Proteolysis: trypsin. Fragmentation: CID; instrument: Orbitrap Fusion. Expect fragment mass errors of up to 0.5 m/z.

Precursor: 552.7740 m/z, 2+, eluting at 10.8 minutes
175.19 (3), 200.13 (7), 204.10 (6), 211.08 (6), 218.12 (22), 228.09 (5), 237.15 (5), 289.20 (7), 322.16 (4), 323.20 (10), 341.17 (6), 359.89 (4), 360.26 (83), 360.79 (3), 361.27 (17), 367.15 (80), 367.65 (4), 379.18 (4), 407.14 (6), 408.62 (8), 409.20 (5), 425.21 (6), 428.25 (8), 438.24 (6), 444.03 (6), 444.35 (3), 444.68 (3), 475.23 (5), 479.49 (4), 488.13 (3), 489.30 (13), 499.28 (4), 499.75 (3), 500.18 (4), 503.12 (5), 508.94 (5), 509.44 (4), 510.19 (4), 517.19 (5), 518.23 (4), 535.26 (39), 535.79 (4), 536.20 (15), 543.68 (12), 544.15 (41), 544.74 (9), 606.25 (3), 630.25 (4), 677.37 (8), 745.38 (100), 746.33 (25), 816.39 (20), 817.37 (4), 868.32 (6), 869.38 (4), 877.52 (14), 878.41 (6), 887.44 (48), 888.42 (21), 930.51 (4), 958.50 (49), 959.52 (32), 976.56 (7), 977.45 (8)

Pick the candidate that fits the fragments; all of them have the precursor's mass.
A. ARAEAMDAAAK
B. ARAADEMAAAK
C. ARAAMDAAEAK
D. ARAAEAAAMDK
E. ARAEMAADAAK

Result: A, ARAEAMDAAAK. Matched b and y ions: 19 for A, 13 for B, 9 for C, 8 for D and 15 for E.

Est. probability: 99%
Labelled peaks: 211.08 [b2-NH3], 218.12 [y2], 228.09 [b2], 289.20 [y3], 360.26 [y4], 428.25 [b4], 475.23 [y5], 499.28 [b5], 544.15 [parent-H2O²⁺], 606.25 [y6], 630.25 [b6], 677.37 [y7], 745.38 [b7], 746.33 [b7 M+1], 816.39 [b8], 817.37 [b8 M+1], 877.52 [y9], 878.41 [y9 M+1], 887.44 [b9], 888.42 [b9 M+1], 930.51 [a10], 958.50 [b10], 959.52 [b10 M+1]